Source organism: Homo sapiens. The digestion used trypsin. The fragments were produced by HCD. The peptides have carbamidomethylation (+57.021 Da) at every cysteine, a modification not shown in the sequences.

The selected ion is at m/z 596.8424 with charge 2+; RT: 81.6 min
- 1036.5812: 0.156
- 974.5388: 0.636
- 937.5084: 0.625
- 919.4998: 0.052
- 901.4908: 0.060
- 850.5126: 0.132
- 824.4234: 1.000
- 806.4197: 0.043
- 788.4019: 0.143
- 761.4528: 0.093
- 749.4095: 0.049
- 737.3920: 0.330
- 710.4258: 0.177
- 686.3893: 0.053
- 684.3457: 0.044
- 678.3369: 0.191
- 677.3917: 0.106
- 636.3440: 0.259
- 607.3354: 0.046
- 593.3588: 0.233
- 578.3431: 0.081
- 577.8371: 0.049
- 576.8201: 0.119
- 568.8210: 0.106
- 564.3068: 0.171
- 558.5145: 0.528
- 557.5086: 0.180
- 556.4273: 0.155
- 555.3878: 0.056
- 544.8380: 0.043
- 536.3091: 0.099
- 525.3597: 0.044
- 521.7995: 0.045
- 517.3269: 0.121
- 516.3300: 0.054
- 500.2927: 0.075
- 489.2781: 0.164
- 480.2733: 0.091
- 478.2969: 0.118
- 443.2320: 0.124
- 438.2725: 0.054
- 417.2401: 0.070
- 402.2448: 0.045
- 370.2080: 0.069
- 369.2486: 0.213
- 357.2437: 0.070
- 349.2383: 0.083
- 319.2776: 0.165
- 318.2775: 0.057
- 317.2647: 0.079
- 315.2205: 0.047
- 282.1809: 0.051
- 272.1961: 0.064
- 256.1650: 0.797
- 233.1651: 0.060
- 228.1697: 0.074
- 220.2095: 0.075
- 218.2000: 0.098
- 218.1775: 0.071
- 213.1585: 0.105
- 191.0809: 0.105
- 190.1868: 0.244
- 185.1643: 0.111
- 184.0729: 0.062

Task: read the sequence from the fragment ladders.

The precursor appears at m/z 596.8424 with charge 2+; its neutral mass is 1191.670 Da.

Reading the y ions from the C-terminus, with water plus a proton (19.018) as the start:
y 402.2448: +383.2270 = an unresolved gap
y 489.2781: +87.0333 = S
y 636.3440: +147.0659 = F
y 737.3920: +101.0480 = T
y 824.4234: +87.0314 = S
y 937.5084: +113.0850 = L/I
y 1036.5812: +99.0728 = V
MH+ exceeds the last y ion by 156.10, corresponding to a gap consistent with R, or G + V

b series from the N-terminal end, starting value H+ (1.007):
b2 256.1650: +255.1577 = a gap consistent with R + V
b3 369.2486: +113.0836 = L/I

Sequence with mass gaps: [156.10]VLSTFS[383.2270]. Read L as L or I.

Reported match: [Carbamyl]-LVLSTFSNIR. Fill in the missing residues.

[Carbamyl]-L accounts for the 156.10 gap (calc. 156.090).
NIR accounts for the 383.2270 gap (calc. 383.228).
The whole peptide comes to 1191.661 Da, against 1191.670 measured.

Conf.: 0.90
Matched peaks:
  824.4234 y7
  256.1650 b2
  937.5084 y8
  737.3920 y6
  636.3440 y5
  369.2486 b3
  489.2781 y4
  1036.5812 y9
  228.1697 a2
  438.2725 b4-H2O
  686.3893 b6-H2O
  919.4998 y8-H2O
  402.2448 y3
  806.4197 y7-H2O